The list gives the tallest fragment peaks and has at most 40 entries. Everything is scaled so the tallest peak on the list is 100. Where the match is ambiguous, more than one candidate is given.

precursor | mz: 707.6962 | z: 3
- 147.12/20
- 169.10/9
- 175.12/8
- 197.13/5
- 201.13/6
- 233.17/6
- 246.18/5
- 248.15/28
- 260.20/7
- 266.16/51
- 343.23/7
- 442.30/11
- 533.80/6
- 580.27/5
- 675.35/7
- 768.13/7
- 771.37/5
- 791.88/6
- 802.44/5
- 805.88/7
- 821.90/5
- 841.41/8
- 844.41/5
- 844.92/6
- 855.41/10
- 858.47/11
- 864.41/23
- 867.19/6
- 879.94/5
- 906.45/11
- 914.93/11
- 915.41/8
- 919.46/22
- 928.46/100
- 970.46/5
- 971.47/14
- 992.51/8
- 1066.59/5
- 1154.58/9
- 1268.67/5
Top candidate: not identified
Measured neutral mass: 2120.067 Da

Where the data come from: Species listed for the study: Homo sapiens and Mus musculus. The proteins were cleaved with trypsin. MS/MS acquired on Q Exactive.